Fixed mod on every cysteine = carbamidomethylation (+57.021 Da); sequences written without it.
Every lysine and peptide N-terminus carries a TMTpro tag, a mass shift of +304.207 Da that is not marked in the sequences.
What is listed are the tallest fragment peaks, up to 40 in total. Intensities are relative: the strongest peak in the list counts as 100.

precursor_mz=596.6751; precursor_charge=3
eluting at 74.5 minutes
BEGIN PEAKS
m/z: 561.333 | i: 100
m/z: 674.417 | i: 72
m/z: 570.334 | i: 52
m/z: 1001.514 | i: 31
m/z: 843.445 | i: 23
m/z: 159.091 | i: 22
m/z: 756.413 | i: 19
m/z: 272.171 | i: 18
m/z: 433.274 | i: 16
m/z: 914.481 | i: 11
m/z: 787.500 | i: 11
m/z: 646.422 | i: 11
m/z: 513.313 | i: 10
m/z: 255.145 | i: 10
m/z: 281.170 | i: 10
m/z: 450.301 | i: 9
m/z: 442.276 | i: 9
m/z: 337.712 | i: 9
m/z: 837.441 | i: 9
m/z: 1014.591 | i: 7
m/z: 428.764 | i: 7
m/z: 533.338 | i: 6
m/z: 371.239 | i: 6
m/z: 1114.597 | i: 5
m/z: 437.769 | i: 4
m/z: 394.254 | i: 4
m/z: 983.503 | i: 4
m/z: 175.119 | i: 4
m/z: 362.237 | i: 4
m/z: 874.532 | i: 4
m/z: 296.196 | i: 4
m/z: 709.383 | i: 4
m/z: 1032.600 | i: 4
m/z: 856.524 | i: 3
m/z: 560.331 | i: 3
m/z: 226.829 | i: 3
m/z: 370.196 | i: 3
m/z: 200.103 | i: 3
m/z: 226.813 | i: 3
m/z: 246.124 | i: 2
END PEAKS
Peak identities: 175.12 = y1 | 272.17 = y2 | 371.24 = y3 | 442.28 = y4 | 513.31 = y5 | 570.33 = y6 | 756.41 = y7 | 843.45 = y8 | 914.48 = y9 | 1001.51 = y10 | 1114.60 = y11 | 362.24 = b1 | 433.27 = b2 | 561.33 = b3 | 674.42 = b4 | 787.50 = b5 | 874.53 = b6 | 1032.60 = b8 | 255.15 = y2-NH3 | 370.20 = y7-NH3++ | 983.50 = y10-H2O | 856.52 = b6-H2O | 1014.59 = b8-H2O | 533.34 = a3 | 646.42 = a4 | 200.10 = int AQ | 159.09 = imm(W)
Call: GAQIISASWGAAVPR [0.99]
Chemical formula: C74[13C]7H131N21[15N]2O22
Calculated mass: 1787.0015 Da
Bond coverage: 14 of 14
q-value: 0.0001
Protein match: Protease (Bd2692, Q6MJS6)
Residues: 225-239
Organism: Bdellovibrio bacteriovorus
Stretches of unproven order: none

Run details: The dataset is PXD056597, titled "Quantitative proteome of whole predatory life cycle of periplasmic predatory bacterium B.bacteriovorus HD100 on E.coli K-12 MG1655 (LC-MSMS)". This sample is of Bdellovibrio bacteriovorus HD100 origin. Conditions of this sample: strain: HD100 and K-12 MG1655; material: cell pellet; genotype: wild type; medium: Ca/HEPES buffer. Proteins were proteolysed with trypsin. Which instrument? Orbitrap Fusion Lumos.